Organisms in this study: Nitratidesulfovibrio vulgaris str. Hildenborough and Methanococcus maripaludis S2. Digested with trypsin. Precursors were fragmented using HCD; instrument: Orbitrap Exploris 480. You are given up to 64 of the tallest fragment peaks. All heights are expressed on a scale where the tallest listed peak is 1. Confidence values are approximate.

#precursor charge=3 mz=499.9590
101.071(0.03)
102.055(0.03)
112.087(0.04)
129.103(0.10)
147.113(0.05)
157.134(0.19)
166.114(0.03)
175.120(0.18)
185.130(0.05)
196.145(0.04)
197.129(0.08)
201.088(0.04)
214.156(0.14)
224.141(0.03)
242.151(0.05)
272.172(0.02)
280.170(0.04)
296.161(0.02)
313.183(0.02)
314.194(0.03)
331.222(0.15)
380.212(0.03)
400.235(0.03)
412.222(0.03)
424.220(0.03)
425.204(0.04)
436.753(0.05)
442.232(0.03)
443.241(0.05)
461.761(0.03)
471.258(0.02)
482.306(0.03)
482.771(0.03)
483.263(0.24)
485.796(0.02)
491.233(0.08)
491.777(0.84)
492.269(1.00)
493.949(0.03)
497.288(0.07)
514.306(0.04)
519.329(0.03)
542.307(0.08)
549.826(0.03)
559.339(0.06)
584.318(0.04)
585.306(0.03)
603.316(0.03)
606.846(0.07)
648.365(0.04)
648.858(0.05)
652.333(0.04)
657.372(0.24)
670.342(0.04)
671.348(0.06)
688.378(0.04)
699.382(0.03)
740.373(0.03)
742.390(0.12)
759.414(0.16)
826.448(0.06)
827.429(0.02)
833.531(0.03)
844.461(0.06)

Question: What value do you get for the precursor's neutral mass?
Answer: Neutral mass = 3 × (m/z − 1.00728) = 1496.855 Da.

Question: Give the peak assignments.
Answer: 129.103 y(1)-H2O, 147.113 y(1), 157.134 a(2), 185.130 b(2), 471.258 b(5), 485.796 y(8)^2+, 493.949 prec-H2O^3+, 514.306 y(9)^2+, 519.329 y(4), 549.826 y(10)^2+, 606.846 y(11)^2+, 648.365 y(12)-H2O^2+, 648.858 y(12)-NH3^2+, 657.372 y(12)^2+, 833.531 y(7)

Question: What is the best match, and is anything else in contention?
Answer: ALTNAGHSVKPFKK
Match probability: 99%
Next best: none
Another precursor seems to contribute: QLAEVERR/2 at m/z 500.78, with 175.120 y(1), 242.151 b(2), 331.222 y(2), 442.232 b(4), 670.342 b(6), 688.378 y(5), 759.414 y(6), 826.448 b(7)